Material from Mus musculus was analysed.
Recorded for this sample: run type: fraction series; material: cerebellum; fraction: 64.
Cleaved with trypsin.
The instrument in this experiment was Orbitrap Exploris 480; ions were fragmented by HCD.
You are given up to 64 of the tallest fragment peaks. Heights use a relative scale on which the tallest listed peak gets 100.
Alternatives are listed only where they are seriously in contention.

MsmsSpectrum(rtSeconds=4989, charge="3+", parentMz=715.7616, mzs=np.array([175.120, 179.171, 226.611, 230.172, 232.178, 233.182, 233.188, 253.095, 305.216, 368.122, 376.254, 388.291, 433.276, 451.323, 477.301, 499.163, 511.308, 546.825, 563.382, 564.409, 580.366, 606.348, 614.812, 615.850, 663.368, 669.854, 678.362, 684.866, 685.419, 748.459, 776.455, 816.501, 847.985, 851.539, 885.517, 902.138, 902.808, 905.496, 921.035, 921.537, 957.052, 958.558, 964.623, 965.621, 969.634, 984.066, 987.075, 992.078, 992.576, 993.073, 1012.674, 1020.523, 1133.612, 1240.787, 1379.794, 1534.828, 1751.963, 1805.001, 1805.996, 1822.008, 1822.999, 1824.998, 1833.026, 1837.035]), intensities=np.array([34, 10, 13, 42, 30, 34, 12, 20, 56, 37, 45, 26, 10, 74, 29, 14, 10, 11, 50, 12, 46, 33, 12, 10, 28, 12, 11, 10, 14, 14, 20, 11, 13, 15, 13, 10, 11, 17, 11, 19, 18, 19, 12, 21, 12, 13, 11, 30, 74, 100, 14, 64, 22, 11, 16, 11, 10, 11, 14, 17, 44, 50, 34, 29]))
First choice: [TMTpro]-ATEGIEDIK[TMTpro]EK[TMTpro] 0.99
Formula: C76[13C]21H164N16[15N]6O30 | Calculated mass: 2144.2510 Da | Explained intensity: 36% | Cleavages seen: 10 of 10 | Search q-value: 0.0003 | Protein: Zinc finger MYM-type protein 4 (Zmym4, A2A791) | Position in protein: 1027-1037 | Species: Mus musculus | Residues whose order the peaks leave open: none
Annotated peaks: 451.323 is y1, 1020.523 is b7, 305.216 is cleaved tag, 563.382 is y4^2, 580.366 is y2, 376.254 is b1, 606.348 is b3, 477.301 is b2, 663.368 is b4, 1133.612 is b8, 776.455 is b5, 905.496 is b6, 748.459 is a5, 685.419 is y6^2, 1012.674 is y3, 885.517 is y10^2, 847.985 is b10^2, 1240.787 is y5